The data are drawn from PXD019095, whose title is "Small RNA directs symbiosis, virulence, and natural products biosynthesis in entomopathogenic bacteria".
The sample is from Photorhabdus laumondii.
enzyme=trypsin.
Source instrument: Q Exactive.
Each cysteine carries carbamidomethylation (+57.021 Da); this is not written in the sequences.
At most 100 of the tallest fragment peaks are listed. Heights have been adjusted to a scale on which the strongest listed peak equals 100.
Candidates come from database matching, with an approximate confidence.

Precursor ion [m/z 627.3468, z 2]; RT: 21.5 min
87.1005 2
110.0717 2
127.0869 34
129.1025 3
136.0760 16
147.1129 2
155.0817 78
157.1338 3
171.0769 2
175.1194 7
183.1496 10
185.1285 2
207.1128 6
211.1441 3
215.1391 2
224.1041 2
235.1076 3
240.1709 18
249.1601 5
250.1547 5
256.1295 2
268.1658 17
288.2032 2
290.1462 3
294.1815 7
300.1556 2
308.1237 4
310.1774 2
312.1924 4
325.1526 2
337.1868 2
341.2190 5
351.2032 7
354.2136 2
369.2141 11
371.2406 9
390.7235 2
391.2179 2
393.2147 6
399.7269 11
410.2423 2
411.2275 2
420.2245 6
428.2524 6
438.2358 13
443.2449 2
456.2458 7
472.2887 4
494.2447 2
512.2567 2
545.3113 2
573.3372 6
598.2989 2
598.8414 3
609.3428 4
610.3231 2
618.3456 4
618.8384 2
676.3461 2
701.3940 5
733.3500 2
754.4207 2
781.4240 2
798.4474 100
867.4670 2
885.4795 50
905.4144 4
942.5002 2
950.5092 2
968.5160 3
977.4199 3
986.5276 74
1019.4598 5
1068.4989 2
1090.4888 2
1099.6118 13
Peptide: GPITSPQTTPVR
Confidence: 0.99
Alternative assignments: none close
Chemical formula: C54H92N16O18
Mass error: +1.2 ppm
Explained intensity: 82%
Protein's organism: Photorhabdus laumondii
Precursor neutral mass: 1252.679 Da
Stretches of unproven order: P10-V11
Fragment assignments:
* 127.0869 = a2
* 155.0817 = b2
* 175.1194 = y1
* 183.1496 = PI-CO internal
* 211.1441 = PI internal
* 215.1391 = IT internal
* 240.1709 = a3
* 250.1547 = b3-H2O
* 268.1658 = b3
* 294.1815 = PIT-H2O internal
* 300.1556 = TTP internal
* 312.1924 = PIT internal
* 341.2190 = a4
* 351.2032 = y6++
* 354.2136 = y3-NH3
* 369.2141 = b4
* 371.2406 = y3
* 390.7235 = y7-H2O++
* 391.2179 = y7-NH3++
* 399.7269 = y7++
* 428.2524 = a5
* 438.2358 = b5-H2O
* 443.2449 = y8++
* 456.2458 = b5
* 472.2887 = y4
* 573.3372 = y5
* 598.8414 = y11++
* 618.3456 = precursor-H2O++
* 618.8384 = precursor-NH3++
* 701.3940 = y6
* 781.4240 = y7-NH3
* 798.4474 = y7
* 867.4670 = y8-H2O
* 885.4795 = y8
* 968.5160 = y9-H2O
* 986.5276 = y9
* 1099.6118 = y10
Likely also present: YANNDMQELR (2+, m/z 627.28): b2 235.1076, y2 288.2032, y4 545.3113, y5 676.3461, y7 905.4144, y8 1019.4598, y9 1090.4888